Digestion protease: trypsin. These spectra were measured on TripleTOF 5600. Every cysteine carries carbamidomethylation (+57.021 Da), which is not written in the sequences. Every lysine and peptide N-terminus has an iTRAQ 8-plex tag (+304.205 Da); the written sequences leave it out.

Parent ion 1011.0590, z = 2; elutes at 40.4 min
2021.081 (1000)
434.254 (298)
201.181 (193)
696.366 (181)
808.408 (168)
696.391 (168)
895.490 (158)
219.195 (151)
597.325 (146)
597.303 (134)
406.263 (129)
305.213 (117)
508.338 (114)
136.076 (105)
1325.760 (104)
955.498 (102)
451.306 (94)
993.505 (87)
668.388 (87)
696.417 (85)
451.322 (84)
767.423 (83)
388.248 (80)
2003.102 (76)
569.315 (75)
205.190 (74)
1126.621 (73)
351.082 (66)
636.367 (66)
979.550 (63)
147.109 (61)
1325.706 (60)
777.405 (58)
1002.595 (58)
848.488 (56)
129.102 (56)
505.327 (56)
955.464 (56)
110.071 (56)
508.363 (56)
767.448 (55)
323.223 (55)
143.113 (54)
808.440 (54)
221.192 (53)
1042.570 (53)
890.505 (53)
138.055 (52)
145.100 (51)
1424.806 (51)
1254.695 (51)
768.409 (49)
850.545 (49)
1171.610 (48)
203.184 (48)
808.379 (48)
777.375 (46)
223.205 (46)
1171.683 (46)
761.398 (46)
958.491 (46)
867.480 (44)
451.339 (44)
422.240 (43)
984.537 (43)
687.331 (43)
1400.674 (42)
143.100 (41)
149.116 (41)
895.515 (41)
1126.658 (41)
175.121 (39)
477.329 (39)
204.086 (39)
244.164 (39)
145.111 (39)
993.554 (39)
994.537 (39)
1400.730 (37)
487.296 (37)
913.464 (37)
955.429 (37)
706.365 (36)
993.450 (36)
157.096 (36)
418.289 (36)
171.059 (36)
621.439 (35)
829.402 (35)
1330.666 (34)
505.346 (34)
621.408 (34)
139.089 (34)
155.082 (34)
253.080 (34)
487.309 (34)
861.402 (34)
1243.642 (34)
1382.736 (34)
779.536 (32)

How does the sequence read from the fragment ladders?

Precursor record: m/z 1011.0590 | charge 2+ | neutral mass 2020.103 Da.

y series, read from the C-terminus, beginning at water plus a proton (19.018):
y1 451.322: +432.304 = K(+304.21)
y2 508.338: +57.016 = G
y3 621.439: +113.101 = L/I
y 850.545: +229.106 = tentatively Q + T, order unknown
y 1126.658: +276.113 = tentatively E + F, order unknown
y 1325.760: +199.102 = tentatively A + Q, order unknown
Last y ion to whole peptide (MH+): 695.35 = an open gap

b series, N-terminal residue first, counted from a proton (1.007):
b1 434.254: +433.247 = E with the terminal +304.21
b2 597.325: +163.071 = Y
b3 696.391: +99.066 = V
b4 767.423: +71.032 = A
b5 895.490: +128.067 = Q
b6 1042.570: +147.080 = F
b7 1171.610: +129.040 = E

From these steps alone: EYVAQFE[229.106 Da]LGK. Mass does not tell L from I, so L stands for either.

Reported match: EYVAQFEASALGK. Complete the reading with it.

Gap 229.106 -> ASA (229.106)
The peptide's calculated mass is 2020.109 Da.

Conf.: confident
Peak assignments:
136.076  Y immonium
305.213  tag ion
406.263  a1
434.254  b1
451.322  y1
508.338  y2
569.315  a2
597.325  b2
621.439  y3
668.388  a3
696.391  b3
767.423  b4
850.545  y6
895.490  b5
1042.570  b6
1126.658  y8
1171.610  b7
1254.695  y9
1325.760  y10
1400.674  b10
1424.806  y11